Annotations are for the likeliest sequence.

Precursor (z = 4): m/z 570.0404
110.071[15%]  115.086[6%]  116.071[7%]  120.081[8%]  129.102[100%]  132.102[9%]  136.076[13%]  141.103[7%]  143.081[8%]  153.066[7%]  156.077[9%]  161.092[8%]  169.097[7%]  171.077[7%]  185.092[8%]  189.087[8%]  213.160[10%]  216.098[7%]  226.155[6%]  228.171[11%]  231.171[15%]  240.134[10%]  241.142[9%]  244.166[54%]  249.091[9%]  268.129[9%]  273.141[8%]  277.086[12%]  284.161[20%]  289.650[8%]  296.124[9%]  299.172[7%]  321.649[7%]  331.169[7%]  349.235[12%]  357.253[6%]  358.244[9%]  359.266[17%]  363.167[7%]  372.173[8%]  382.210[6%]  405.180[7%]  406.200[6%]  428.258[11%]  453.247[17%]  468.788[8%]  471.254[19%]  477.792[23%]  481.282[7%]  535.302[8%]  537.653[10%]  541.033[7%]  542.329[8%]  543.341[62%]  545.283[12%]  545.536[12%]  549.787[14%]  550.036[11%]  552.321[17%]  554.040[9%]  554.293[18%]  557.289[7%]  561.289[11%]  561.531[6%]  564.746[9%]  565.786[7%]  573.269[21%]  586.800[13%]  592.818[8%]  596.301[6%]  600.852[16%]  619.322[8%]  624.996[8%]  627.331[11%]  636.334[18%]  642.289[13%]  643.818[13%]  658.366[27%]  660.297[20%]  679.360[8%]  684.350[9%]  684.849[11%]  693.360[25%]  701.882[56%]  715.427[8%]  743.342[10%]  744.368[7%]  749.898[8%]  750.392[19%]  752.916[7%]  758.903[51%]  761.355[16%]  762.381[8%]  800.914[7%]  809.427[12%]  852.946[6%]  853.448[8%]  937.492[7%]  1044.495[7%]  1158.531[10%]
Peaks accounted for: [(543.341, "y9++"), (701.882, "y12++"), (758.903, "y13++"), (658.366, "y11++"), (573.269, "b5+"), (660.297, "b6+"), (750.392, "y13-NH3++"), (554.293, "p-CH4SO++++ isotope"), (359.266, "y3+"), (600.852, "y10++"), (761.355, "b7+"), (231.171, "y2+"), (642.289, "b6-H2O+"), (809.427, "y14++"), (349.235, "y6-H2O++"), (277.086, "b2+"), (743.342, "b7-H2O+"), (213.160, "y2-H2O+"), (358.244, "y6++"), (132.102, "y1+"), (554.040, "p-CH4SO++++"), (249.091, "a2+"), (853.448, "y15++ isotope"), (624.996, "y17+++"), (749.898, "y13-H2O++"), (372.173, "b7-H2O++"), (405.180, "b3+"), (800.914, "y14-NH3++"), (321.649, "b6-H2O++"), (565.786, "p-NH3++++"), (596.301, "b6-CH4SO+"), (852.946, "y15++")]
Top hit: M[Oxidation]EKPASTNSDDVRDEKVKVL
Assignment confidence: 99%
Could also be: n/a
Share of listed intensity explained: 39%
Protein: Glucose-6-phosphate 1-dehydrogenase (G6PD, P11413)
Protein's organism: Homo sapiens
Observed mass: 2276.132 Da

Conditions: The study covers Escherichia coli and Homo sapiens. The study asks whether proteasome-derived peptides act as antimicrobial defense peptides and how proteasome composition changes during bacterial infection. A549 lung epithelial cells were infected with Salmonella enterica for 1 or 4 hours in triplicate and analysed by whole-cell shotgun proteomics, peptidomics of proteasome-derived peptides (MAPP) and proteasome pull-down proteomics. Conditions of this sample: strain: A549; material: cells. Measurement was carried out with no protease digestion. The spectra come from Orbitrap Exploris 480, and fragmentation was by HCD.